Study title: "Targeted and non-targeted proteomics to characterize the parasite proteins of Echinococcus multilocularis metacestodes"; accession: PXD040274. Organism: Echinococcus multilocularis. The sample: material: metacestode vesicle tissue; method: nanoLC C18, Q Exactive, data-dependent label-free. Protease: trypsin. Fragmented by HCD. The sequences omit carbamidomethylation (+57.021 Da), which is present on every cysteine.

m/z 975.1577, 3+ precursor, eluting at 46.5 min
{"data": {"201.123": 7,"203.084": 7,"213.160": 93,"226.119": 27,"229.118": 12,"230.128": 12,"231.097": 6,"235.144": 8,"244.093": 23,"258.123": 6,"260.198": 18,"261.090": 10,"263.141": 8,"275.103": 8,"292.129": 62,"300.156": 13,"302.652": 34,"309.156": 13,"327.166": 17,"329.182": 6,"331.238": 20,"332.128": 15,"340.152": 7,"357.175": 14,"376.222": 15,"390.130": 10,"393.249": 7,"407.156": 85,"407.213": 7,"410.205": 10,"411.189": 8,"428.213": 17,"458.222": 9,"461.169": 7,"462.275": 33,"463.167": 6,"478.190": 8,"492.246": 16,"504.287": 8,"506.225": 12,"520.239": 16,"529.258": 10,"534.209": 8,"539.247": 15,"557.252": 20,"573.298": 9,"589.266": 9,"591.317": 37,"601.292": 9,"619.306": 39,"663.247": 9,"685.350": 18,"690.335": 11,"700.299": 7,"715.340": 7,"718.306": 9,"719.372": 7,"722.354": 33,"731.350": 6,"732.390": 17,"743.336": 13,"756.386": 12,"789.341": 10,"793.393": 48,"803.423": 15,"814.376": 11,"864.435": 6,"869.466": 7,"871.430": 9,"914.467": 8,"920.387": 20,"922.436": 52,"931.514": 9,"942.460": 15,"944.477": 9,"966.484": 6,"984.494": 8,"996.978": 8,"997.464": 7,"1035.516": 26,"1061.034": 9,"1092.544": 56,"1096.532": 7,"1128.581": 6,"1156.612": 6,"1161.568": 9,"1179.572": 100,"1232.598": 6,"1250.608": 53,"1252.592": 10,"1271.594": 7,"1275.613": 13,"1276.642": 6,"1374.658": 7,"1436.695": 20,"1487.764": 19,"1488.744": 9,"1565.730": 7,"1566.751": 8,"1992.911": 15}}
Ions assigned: 260.198 is y2 +LK; 331.238 is y3 +A; 462.275 is y4 +M; 591.317 is y5 +E; 722.354 is y6 +M; 793.393 is y7 +A; 922.436 is y8 +E; 1035.516 is y9 +L; 1092.544 is y10 +G; 1179.572 is y11 +S; 1250.608 is y12 +A; 1436.695 is y13 +W; 1565.730 is y14 +E; 1992.911 is y18; 996.978 is y18 2+; 1061.034 is y19 2+ +K; 1096.532 is y20 2+ +A; 213.160 is b2 +IV; 376.222 is b3 +Y; 504.287 is b4 +Q; 619.306 is b5 +D; 732.390 is b6 +I; 803.423 is b7 +A; 931.514 is b8 +K; 1487.764 is b13; 573.298 is y5-H2O; 1161.568 is y11-H2O; 1232.598 is y12-H2O; 601.292 is b5-H2O; 864.435 is b15-NH3 2+; 201.123 is int(DI-CO); 203.084 is int(AM); 226.119 is int(PQ); 229.118 is int(DI); 230.128 is int(WA-CO); 231.097 is int(TE); 235.144 is int(VY-CO); 244.093 is int(QD); 258.123 is int(WA); 261.090 is int(ME); 263.141 is int(VY); 292.129 is int(YQ); 300.156 is int(DIA); 309.156 is int(PQT-H2O); 327.166 is int(PQT); 329.182 is int(ASGL); 332.128 is int(EAM); 357.175 is int(QDI); 407.156 is int(YQD); 428.213 is int(QDIA); 461.169 is int(EAME); 463.167 is int(AMEM); 506.225 is int(VYQD); 520.239 is int(YQDI); 557.252 is int(PQTTE); 743.336 is int(PQTTEW)
Candidate: IVYQDIAKPQTTEWASGLEAMEMALK (prob. 99%)
Mods: none; Chemical formula: C130H207N31O41S2; Calculated monoisotopic mass: 2922.4507 Da; Intensity explained: 74%; Bond coverage: 20 of 25; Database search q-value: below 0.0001; Species: Echinococcus multilocularis